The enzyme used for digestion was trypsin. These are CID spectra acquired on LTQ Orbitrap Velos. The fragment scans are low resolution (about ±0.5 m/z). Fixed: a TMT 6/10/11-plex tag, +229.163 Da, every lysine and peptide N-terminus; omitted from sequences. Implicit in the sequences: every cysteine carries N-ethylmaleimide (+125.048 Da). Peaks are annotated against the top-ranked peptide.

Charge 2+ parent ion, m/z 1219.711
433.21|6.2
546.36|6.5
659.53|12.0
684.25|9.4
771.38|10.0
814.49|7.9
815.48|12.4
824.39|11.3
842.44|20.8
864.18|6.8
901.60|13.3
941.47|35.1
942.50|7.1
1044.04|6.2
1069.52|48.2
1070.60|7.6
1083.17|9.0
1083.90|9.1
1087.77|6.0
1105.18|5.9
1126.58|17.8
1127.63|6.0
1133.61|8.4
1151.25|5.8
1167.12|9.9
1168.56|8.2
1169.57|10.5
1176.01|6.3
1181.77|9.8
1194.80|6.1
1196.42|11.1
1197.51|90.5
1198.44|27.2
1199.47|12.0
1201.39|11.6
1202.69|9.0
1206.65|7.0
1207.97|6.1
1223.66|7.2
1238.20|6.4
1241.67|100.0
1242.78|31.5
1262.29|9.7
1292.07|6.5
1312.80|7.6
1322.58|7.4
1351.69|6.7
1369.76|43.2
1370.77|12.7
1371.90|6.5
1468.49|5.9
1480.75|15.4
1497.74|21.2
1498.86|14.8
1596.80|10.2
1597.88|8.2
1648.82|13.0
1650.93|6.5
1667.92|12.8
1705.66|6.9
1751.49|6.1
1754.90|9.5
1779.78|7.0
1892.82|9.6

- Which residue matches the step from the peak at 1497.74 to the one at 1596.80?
  Between the peaks lies a gap of 99.06, matching valine (V), for which the residue mass is 99.07.

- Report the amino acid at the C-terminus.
  The residue is lysine (K).

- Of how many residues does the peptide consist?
  21 residues.

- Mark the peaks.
  433.21 y2 +GK, 546.36 y3 +L, 659.53 y4 +I, 901.60 y6 +LE, 1087.77 y8 +SV, 1241.67 y10 +PG, 1312.80 y11 +A, 1369.76 y12 +G, 1497.74 y13 +Q, 1596.80 y14 +V, 1667.92 y15 +A, 1754.90 y16 +S, 684.25 b5, 771.38 b6 +S, 842.44 b7 +A, 941.47 b8 +V, 1069.52 b9 +Q, 1126.58 b10 +G, 1197.51 b11 +A, 1351.69 b13 +PG, 1779.78 b17, 1892.82 b18 +I, 1223.66 y10-H2O, 1480.75 y13-NH3, 824.39 b7-H2O, 814.49 a7, 1169.57 a11, 942.50 b8 M+1, 1198.44 b11 M+1, 1242.78 y10 M+1, 1370.77 y12 M+1, 1498.86 y13 M+1, 1597.88 y14 M+1

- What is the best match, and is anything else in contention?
  PAASQSAVQGAPGSVLEILGK - 99%

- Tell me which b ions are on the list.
  b5, b6, b7, b8, b9, b10, b11, b13, b17 and b18.

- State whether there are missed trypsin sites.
  It has none.

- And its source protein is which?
  Phenylalanine--tRNA ligase, mitochondrial (Fars2, Q99M01), residues 36 to 56.

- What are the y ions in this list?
  y2, y3, y4, y6, y8, y10, y11, y12, y13, y14, y15 and y16.